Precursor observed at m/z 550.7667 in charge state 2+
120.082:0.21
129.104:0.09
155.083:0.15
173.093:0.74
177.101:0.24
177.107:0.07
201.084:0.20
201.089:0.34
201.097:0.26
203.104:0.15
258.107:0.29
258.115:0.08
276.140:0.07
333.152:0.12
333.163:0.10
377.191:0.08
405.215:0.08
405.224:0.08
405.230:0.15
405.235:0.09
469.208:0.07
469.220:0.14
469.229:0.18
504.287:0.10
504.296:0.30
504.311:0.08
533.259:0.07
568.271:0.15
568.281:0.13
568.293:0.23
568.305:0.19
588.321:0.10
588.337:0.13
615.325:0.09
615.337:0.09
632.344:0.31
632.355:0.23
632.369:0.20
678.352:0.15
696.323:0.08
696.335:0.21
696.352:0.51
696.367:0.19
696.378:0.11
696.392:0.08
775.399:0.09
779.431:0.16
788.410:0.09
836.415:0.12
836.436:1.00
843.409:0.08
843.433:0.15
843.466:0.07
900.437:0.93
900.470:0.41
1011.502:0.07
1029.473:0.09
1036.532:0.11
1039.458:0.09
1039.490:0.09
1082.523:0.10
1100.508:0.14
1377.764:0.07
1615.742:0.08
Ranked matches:
1) AEGFQVRM[Oxidation]F - 99%
Mods: oxidation on M8 | Explained intensity: 42% | Bond coverage: 7 of 8 | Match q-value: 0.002 | Order not fixed by the main ion series: M8-F9
Annotated peaks:
- y7-CH4SO, 836.44
- y7, 900.44
- a2, 173.09
- y5, 696.35
- b2, 201.09
- b3, 258.11
- y4, 568.29
- F immonium, 120.08
- y3, 469.22
- internal GFQ, 333.15
- y8, 1029.47
- b7, 788.41
- y6, 843.41
- y3-CH4SO, 405.22
- y4-NH3++, 276.14

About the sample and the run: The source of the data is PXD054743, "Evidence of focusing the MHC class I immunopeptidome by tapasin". Material from Homo sapiens was analysed. The sample: strain: LCL 721.220; material: B-lymphoblast cell line; genotype: HLA-B*44:02 with tapasin; extract: MHC class I immunoaffinity purified peptides, acid eluted; fraction: 5. The workflow contained no protease digestion step. Acquisition was done on TripleTOF 5600.